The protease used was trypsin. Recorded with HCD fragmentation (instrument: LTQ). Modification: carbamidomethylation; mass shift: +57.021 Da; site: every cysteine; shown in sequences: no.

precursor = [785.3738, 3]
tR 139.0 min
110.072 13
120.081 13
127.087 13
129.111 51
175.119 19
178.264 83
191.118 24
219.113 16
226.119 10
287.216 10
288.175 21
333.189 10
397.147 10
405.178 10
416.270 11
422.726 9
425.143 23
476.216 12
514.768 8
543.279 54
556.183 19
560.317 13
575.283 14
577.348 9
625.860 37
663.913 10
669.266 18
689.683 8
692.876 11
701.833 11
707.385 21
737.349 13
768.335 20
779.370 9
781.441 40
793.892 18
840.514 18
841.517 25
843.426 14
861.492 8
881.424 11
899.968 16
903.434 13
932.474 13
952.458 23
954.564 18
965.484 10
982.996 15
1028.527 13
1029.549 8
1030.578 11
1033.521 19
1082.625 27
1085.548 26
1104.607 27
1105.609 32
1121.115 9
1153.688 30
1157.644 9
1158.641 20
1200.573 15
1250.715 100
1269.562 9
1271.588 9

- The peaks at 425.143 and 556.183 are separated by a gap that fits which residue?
  The difference is 131.040, which corresponds to methionine (M), residue mass 131.040.

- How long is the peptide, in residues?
  Its length is 22 residues.

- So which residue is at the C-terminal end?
  Arginine [R].

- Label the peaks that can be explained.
  y1 +R = 175.12, y3 +AS = 333.19, y5 +QV = 560.32, y6 +F = 707.39, y7++ +H = 422.73, y9 +PS = 1028.53, y9++ = 514.77, y10 +G = 1085.55, y10++ = 543.28, y11 +D = 1200.57, y13++ +MA = 701.83, y14++ +A = 737.35, y15++ +L = 793.89, y16++ +V = 843.43, y17++ +L = 899.97, y18++ +M = 965.48, y19+++ +H = 689.68, b4 = 425.14, b5 +M = 556.18, b6 +L = 669.27, b7 +V = 768.34, b8 +L = 881.42, b9 +A = 952.46, b12 +MAD = 1269.56, a4 = 397.15, precursor-H2O+++ = 779.37, immonium H = 110.07, immonium F = 120.08

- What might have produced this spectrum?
  DGDHMLVLAMADGPSHFQVASR 0.99